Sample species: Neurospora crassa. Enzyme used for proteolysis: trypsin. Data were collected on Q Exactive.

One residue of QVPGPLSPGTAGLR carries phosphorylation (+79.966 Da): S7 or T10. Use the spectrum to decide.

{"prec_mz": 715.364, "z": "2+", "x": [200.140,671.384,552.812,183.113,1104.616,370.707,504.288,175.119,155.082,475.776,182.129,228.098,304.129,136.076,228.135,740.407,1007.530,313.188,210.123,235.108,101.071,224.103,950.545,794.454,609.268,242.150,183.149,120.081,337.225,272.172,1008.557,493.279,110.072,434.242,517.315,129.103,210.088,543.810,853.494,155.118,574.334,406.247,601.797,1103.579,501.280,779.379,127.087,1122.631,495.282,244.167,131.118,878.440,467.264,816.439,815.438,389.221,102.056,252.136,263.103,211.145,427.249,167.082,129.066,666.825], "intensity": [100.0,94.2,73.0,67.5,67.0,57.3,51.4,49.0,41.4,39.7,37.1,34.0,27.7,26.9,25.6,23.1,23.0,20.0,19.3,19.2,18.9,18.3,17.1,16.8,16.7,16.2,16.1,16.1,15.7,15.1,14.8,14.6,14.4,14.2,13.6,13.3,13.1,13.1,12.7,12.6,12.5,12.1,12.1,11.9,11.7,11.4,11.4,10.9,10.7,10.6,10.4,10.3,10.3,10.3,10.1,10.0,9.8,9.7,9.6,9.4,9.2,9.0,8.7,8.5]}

The residue carrying it is S7: QVPGPLS(ph)PGTAGLR. There is a fit between y5 at 517.315 and y7 at 671.384 and S7, and none between y5 at 517.315 and y7 at 671.384 and T10.

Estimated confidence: 99%
What each peak is: y1 = 175.119 | y5 = 517.315 | y6 = 574.334 | y7 = 671.384 | y12(2+) = 601.797 | b2 = 228.135 | y8-H3PO4 = 740.407 | y8-H3PO4(2+) = 370.707 | y9-H3PO4 = 853.494 | y9-H3PO4(2+) = 427.249 | y10-H3PO4 = 950.545 | y10-H3PO4(2+) = 475.776 | y11-H3PO4(2+) = 504.288 | y12-H3PO4 = 1104.616 | y12-H3PO4(2+) = 552.812 | b2-H2O = 210.123 | b9-H3PO4 = 815.438 | a1 = 101.071 | a2 = 200.140 | int. PG-CO = 127.087 | int. AG = 129.066 | int. PG = 155.082 | int. PL-CO = 183.149 | int. PL = 211.145 | int. AGL = 242.150 | int. PGP = 252.136 | b9-H3PO4 isotope = 816.439